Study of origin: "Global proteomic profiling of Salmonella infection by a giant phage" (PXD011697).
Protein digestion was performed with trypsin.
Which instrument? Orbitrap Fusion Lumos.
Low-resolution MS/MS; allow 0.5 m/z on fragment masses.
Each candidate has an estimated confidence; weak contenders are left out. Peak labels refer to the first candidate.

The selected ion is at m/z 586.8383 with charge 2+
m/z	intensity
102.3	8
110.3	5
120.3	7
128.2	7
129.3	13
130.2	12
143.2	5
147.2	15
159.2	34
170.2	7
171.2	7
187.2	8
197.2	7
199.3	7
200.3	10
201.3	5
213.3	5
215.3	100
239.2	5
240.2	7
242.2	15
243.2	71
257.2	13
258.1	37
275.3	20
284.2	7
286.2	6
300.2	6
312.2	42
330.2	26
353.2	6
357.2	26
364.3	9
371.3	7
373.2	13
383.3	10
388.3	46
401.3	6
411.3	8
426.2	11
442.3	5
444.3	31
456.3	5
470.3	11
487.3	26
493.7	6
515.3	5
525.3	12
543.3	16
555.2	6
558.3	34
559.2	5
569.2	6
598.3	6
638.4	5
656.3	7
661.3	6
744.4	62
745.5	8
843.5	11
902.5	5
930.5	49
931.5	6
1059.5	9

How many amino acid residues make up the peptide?
It has 10 residues.

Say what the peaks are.
y1+ at 147.2, y2+ at 275.3, y3+ at 388.3, y4+ at 487.3, y5+ at 558.3, y6+ at 744.4, y6++ at 373.2, y7+ at 843.5, y8+ at 930.5, y9+ at 1059.5, b2+ at 243.2, b3+ at 330.2, y2-H2O+ at 257.2, y2-NH3+ at 258.1, y3-NH3+ at 371.3, y4-NH3+ at 470.3, b3-H2O+ at 312.2, b4-H2O+ at 411.3, b5-NH3+ at 598.3, a2+ at 215.3, a4+ at 401.3, W immonium at 159.2, y5+ isotope at 559.2, y6+ isotope at 745.5, y8+ isotope at 931.5

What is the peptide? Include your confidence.
LESVWAVLQK, 0.99

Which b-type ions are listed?
b2 and b3.

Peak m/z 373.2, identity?
The ion observed at m/z 373.2 is y6++. It represents the last 6 residues (WAVLQK), charge 2+.

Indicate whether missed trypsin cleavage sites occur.
No site was missed.

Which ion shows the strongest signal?
The identity of the m/z 215.3 peak is a2+: the first 2 residues (LE), charge 1+, minus CO.